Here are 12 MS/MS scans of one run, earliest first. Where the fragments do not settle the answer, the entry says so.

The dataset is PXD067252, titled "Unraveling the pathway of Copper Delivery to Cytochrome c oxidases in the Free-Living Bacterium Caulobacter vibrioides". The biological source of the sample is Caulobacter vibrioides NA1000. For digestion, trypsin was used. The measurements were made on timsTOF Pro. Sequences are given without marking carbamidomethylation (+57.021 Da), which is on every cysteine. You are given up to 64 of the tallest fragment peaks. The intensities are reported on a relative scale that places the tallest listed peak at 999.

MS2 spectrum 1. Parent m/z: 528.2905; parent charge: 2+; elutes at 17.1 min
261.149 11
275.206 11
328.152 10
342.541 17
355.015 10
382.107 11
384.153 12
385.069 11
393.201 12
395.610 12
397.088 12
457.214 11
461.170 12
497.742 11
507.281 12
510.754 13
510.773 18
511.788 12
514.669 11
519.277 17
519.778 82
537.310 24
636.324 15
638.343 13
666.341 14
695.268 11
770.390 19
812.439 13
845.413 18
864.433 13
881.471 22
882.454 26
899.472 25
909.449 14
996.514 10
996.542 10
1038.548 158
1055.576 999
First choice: RSFQFSKR - 90%
Bonds covered: 5 of 7
Fragment assignments: 1055.576 precursor, 519.778 precursor-NH3(2+), 882.454 y7-NH3, 899.472 y7, 537.310 y4, 881.471 b7, 519.277 b4, 666.341 b5, 864.433 b7-NH3, 812.439 y6, 638.343 a5

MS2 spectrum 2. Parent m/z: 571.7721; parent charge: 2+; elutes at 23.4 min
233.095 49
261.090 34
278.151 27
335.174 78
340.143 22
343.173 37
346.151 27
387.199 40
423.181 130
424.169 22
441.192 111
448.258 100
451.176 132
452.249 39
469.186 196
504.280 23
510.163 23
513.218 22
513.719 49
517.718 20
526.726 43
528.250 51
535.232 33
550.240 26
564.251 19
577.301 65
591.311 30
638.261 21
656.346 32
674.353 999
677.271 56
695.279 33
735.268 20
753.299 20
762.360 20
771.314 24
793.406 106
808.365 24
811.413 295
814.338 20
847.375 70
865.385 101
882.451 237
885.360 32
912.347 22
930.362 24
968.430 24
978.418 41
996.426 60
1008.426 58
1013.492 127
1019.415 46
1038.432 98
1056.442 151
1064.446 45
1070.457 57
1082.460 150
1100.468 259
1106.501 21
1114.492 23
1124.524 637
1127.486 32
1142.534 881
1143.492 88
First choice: EMAHPELGMK - 99%
Bonds covered: 9 of 9
Fragment assignments: 674.353 y6, 1142.534 precursor, 811.413 y7, 882.451 y8, 469.186 b4, 451.176 b4-H2O, 1013.492 y9, 441.192 a4, 793.406 y7-H2O, 865.385 b8, 448.258 y4, 335.174 y3, 847.375 b8-H2O, 577.301 y5, 996.426 b9, 677.271 b6-H2O, 528.250 internal PELGM, 233.095 a2, 978.418 b9-H2O, 261.090 b2, 695.279 b6, 656.346 y6-H2O, 278.151 y2, 968.430 a9, 808.365 b7, 340.143 internal MAH

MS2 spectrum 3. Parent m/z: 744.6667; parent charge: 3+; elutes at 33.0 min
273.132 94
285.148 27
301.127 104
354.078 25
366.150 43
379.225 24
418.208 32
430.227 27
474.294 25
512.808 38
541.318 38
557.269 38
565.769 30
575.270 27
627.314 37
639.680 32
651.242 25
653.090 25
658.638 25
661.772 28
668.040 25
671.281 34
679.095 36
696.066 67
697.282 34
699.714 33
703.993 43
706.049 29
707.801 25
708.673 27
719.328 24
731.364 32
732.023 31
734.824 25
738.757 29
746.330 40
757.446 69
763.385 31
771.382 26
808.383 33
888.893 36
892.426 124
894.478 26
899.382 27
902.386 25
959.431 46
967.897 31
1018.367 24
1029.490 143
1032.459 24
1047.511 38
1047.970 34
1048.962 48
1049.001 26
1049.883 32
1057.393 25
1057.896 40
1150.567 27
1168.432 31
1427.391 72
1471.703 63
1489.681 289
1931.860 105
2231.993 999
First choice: HYGVCGGCALQHWAAEPYR - 90%
Bonds covered: 7 of 18
Fragment assignments: 2231.993 precursor, 1029.490 y8, 892.426 y7, 1931.860 y17, 301.127 b2, 273.132 a2, 366.150 b7(2+), 627.314 y10-NH3(2+), 1047.970 y18(2+), 808.383 y14(2+), 418.208 y3-NH3, 661.772 b12-H2O(2+), 899.382 b16(2+)

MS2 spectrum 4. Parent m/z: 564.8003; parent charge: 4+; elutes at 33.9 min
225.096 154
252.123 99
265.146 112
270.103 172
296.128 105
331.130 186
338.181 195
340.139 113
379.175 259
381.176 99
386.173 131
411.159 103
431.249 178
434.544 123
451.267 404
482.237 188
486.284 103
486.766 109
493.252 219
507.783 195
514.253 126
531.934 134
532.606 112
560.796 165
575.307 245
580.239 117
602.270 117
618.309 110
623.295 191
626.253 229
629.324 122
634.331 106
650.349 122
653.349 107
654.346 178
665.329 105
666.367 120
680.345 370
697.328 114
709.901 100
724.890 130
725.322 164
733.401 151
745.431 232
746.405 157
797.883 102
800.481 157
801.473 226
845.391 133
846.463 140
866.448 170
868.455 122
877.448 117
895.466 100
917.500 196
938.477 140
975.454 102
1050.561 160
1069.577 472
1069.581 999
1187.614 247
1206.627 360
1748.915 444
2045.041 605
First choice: LVSAHSNEVLHPGDHVLLYR - 99%
Bonds covered: 10 of 19
Fragment assignments: 1069.577 y9, 1748.915 y15, 451.267 y3, 1206.627 y10, 1187.614 b11, 338.181 y2, 866.448 y15-NH3(2+), 1050.561 b10, 800.481 y6, 531.934 b15(3+), 629.324 y16(3+), 486.766 y8(2+), 634.331 b12-NH3(2+), 709.901 y12(2+)

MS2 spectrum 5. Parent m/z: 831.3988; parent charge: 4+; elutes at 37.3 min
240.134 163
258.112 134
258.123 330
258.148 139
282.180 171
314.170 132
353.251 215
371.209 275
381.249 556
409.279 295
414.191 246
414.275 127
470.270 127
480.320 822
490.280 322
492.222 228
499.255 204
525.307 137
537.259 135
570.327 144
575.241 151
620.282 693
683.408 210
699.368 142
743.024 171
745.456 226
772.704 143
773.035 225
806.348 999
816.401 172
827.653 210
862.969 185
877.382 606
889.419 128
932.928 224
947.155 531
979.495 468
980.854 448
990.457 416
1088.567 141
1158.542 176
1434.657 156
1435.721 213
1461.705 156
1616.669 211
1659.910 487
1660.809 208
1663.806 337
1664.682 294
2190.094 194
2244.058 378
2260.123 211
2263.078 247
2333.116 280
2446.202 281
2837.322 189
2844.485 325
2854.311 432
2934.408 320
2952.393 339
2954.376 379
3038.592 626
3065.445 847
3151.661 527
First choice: WALVTSDGFHGAHAATGHSISASAIAGEGAGMER - 60%
Fragment assignments: 806.348 y8, 3065.445 y32, 620.282 y6, 877.382 y9, 990.457 y10, 2244.058 b23-H2O, 2952.393 y31, 258.123 b2, 2934.408 y31-H2O, 2446.202 b25, 2333.116 b24, 371.209 b3, 492.222 y4, 470.270 b4

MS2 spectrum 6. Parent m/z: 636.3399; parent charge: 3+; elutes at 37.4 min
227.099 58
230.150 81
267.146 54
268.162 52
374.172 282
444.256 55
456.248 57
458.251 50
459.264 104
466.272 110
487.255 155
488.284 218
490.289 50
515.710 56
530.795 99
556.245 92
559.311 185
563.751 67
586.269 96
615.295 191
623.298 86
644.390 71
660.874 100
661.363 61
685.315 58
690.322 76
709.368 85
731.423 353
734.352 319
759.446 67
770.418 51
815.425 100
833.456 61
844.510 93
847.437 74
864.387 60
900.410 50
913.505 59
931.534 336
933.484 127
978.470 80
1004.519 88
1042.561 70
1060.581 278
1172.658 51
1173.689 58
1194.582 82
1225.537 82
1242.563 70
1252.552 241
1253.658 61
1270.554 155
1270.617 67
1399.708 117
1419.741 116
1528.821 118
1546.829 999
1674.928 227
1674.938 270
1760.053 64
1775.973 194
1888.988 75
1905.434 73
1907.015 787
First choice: MTKPEFIESLSRPPFK - 99%
Bonds covered: 12 of 15
Fragment assignments: 1546.829 y13, 1907.015 precursor, 731.423 y6, 931.534 y8, 734.352 b6, 374.172 internal PEF, 1060.581 y9, 1674.928 y14, 488.284 y4, 1775.973 y15, 487.255 internal PEFI, 1528.821 y13-H2O, 1419.741 b12, 466.272 y8(2+), 660.874 y11(2+), 530.795 y9(2+), 844.510 y7, 230.150 internal TK, 847.437 b7, 644.390 y5, 1042.561 y9-H2O, 456.248 internal TKPE, 444.256 internal SLSR, 458.251 b4

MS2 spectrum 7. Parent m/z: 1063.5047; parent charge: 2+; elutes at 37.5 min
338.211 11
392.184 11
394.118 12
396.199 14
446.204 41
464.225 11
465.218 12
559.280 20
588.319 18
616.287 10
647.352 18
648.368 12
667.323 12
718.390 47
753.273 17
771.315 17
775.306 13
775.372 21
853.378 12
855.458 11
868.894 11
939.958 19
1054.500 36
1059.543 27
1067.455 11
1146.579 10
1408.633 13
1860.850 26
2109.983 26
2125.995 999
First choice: FTQSLGCWSGFHAQQMIK - 90%
Bonds covered: 5 of 17
Fragment assignments: 2125.995 precursor, 718.390 y6, 446.204 b4-H2O, 1054.500 precursor-H2O(2+), 1059.543 y9, 1860.850 y16-NH3, 559.280 b5-H2O, 647.352 y5, 1408.633 b12, 1067.455 b9, 855.458 y7, 1146.579 y10

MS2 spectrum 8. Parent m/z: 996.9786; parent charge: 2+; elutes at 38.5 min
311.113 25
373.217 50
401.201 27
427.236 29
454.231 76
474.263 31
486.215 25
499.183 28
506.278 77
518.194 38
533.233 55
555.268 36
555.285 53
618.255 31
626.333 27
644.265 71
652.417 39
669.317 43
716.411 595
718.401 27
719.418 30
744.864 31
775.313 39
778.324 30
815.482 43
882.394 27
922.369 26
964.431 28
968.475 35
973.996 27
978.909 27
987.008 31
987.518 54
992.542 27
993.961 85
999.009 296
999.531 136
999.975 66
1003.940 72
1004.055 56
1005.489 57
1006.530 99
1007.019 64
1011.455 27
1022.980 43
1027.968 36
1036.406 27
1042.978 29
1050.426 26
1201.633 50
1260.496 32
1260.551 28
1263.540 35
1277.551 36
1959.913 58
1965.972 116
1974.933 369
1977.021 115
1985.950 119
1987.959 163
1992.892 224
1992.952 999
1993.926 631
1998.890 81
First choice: QQFEQMEEQVPLM(ox)LAR - 90%
Bonds covered: 6 of 15
Fragment assignments: 1992.952 precursor, 716.411 y6, 506.278 y4, 644.265 b5-NH3, 533.233 b4, 1201.633 y10, 815.482 y7, 652.417 y6-CH4SO, 775.313 b6-NH3, 1277.551 b10, 1050.426 b8

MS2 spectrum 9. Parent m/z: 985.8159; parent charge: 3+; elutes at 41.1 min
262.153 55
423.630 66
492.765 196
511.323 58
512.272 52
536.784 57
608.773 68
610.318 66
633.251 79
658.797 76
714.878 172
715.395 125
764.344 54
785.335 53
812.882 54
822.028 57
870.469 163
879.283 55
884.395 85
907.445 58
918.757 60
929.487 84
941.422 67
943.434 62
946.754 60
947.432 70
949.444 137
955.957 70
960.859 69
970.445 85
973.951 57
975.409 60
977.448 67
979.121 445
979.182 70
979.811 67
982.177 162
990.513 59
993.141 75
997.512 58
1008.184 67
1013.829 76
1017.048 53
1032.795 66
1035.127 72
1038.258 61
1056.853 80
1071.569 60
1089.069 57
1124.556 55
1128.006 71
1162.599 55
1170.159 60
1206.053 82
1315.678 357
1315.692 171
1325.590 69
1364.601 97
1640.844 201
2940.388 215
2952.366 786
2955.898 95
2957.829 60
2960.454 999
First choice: SIGDMERPAGSDVPDLPFSPEHLAYVR - 90%
Bonds covered: 7 of 26
Fragment assignments: 1315.678 y11, 1640.844 y14, 492.765 y8(2+), 714.878 y12(2+), 870.469 y15(2+), 633.251 b6, 608.773 b12(2+), 977.448 b19-H2O(2+), 979.811 precursor-H2O(3+), 1071.569 y9, 764.344 b15(2+)

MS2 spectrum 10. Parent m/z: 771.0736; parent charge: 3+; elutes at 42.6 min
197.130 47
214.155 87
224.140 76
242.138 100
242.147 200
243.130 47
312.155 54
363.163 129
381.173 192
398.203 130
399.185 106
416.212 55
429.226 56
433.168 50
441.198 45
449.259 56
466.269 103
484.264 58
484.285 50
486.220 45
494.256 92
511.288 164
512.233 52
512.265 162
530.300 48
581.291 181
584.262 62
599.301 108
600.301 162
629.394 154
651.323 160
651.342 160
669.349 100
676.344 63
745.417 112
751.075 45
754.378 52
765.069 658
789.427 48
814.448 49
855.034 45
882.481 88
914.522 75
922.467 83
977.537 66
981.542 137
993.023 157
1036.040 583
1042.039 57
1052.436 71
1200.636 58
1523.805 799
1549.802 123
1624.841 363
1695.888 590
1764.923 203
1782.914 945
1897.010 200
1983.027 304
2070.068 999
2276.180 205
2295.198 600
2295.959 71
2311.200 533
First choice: QLSSLSATPVGASMVHDLVAATR - 90%
Bonds covered: 10 of 22
Fragment assignments: 2070.068 y21, 1782.914 y18, 1523.805 y15, 765.069 precursor-H2O(3+), 1695.888 y17, 2311.200 precursor, 1624.841 y16, 1983.027 y20, 1764.923 y18-H2O, 242.147 b2, 511.288 b5-H2O, 512.265 b5-NH3, 981.542 y9, 398.203 b4-H2O, 745.417 y7, 599.301 b6-NH3, 399.185 b4-NH3, 669.349 b7-H2O, 882.481 y8, 214.155 a2, 224.140 b2-H2O, 416.212 b4, 312.155 b3-NH3

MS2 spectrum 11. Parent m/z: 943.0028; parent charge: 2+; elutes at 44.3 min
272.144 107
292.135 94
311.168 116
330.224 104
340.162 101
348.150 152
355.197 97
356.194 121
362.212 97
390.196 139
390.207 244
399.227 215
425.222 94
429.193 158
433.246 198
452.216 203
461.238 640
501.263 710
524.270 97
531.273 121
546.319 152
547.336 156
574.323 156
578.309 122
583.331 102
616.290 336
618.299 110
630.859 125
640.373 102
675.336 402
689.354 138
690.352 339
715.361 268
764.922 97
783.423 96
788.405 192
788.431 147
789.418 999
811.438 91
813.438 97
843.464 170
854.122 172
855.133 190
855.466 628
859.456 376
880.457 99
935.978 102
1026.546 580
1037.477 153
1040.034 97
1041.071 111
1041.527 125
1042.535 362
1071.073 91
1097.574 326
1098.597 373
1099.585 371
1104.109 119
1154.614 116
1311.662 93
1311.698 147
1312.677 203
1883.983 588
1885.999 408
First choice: LFEALDVAPTIVDPADAK - 99%
Bonds covered: 9 of 17
Fragment assignments: 501.263 y5, 461.238 b4, 1026.546 y10, 859.456 b8, 616.290 y6, 1097.574 y11, 715.361 y7, 390.207 b3, 433.246 a4, 574.323 b5, 788.431 b7, 689.354 b6, 362.212 a3, 1311.662 y13

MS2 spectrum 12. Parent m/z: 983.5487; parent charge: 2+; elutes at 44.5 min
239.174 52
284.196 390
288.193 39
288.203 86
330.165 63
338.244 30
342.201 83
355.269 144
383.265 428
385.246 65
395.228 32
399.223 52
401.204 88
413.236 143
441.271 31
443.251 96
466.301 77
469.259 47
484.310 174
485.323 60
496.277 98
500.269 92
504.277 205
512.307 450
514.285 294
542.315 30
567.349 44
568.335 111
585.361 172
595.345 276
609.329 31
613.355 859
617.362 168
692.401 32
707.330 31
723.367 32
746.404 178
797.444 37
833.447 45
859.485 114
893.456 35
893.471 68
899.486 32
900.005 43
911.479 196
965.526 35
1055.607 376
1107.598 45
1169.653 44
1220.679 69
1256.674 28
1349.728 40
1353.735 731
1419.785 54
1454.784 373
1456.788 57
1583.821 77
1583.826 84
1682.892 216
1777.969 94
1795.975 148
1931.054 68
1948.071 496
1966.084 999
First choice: AVLVETPSNPVLEITDIR - 99%
Bonds covered: 13 of 17
Fragment assignments: 1966.084 precursor, 613.355 b6, 1353.735 y12, 512.307 b5, 383.265 b4, 284.196 b3, 1055.607 y9, 1454.784 y13, 595.345 b6-H2O, 1682.892 y15, 504.277 y4, 911.479 b9, 746.404 y6, 484.310 a5, 585.361 a6, 617.362 y5, 1795.975 y16, 355.269 a4, 859.485 y7, 443.251 internal LVET, 1777.969 y16-H2O, 288.203 y2, 1583.826 y14, 342.201 internal LVE, 1220.679 b12, 893.471 b9-H2O, 330.165 internal VET, 1107.598 b11, 1169.653 y10, 1349.728 b13, 797.444 b8, 692.401 b7-H2O, 441.271 internal VLVE, 1256.674 y11